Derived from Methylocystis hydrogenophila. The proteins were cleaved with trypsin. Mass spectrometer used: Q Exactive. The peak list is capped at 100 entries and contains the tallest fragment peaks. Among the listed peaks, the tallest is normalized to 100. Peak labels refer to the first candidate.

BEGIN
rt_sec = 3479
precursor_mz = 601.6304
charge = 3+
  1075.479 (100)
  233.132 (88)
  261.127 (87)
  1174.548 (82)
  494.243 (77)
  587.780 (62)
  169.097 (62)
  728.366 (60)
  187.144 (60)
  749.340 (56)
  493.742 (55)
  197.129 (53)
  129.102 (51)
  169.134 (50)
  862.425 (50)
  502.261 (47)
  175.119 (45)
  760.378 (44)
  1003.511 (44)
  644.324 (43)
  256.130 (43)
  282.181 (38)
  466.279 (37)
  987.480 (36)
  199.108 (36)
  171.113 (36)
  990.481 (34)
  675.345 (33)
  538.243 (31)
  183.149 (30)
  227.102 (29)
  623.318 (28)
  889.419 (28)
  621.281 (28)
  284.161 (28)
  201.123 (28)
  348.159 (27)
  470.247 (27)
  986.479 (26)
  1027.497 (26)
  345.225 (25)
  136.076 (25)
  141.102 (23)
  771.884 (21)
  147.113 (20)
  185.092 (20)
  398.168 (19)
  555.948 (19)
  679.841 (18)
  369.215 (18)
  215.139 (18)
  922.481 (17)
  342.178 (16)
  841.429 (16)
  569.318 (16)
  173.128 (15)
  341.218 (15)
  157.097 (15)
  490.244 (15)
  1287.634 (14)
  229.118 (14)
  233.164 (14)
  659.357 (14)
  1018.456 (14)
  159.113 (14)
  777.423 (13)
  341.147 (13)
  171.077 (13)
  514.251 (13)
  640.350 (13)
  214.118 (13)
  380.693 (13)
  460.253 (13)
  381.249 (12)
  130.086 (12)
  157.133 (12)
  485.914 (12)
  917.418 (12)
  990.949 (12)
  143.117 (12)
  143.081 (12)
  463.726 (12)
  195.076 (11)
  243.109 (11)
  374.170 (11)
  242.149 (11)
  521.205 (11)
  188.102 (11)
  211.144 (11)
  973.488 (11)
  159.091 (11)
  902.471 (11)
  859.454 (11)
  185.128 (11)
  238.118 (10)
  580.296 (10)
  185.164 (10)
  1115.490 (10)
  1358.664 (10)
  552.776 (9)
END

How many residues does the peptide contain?
A total of 16 residues.

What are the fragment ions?
175.12 = y1 +R, 345.23 = y3 +VA, 460.25 = y4 +D, 623.32 = y5 +Y, 760.38 = y6 +H, 380.69 = y6²⁺, 889.42 = y7 +E, 1018.46 = y8 +E, 1075.48 = y9 +G, 538.24 = y9²⁺, 1174.55 = y10 +V, 587.78 = y10²⁺, 1287.63 = y11 +I, 644.32 = y11²⁺, 1358.66 = y12 +A, 679.84 = y12²⁺, 728.37 = y13²⁺ +P, 485.91 = y13³⁺, 771.88 = y14²⁺ +S, 261.13 = b2 +M(ox)L, 348.16 = b3 +S, 197.13 = b2-CH4SO, 284.16 = b3-CH4SO, 233.13 = a2, 580.30 = precursor-CH4SO³⁺, 238.12 = int. SPA-H2O, 256.13 = int. SPA, 282.18 = int. PAI, 341.22 = int. AIVG, 369.22 = int. LSPA, 381.25 = int. PAIV, 136.08 = imm Y

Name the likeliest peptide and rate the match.
1) M(ox)LSPAIVGEEHYDVAR | 99%
Likely co-fragmented peptide: VNQLQMWER (2+), giving 214.12 = b2, 342.18 = b3, 490.24 = y3, 621.28 = y4, 749.34 = y5, 862.43 = y6, 990.48 = y7